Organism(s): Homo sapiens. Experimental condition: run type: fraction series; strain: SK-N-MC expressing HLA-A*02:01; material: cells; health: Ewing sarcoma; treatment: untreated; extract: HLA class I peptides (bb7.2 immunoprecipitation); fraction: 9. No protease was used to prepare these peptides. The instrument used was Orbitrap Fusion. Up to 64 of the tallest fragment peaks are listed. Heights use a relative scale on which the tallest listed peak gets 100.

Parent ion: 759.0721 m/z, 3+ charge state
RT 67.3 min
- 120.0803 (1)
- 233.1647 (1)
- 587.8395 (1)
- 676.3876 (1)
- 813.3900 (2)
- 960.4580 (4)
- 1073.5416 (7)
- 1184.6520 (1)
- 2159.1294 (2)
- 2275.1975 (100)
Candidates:
1) FIRQNKTNSILFYGRFSSP - 0.60
2) something unlisted - 0.40
Interpreted peaks:
m/z 813.3900: y7
m/z 960.4580: y8
m/z 1073.5416: y9
m/z 1184.6520: b10-H2O
m/z 233.1647: a2
m/z 2275.1975: precursor
m/z 120.0803: immonium F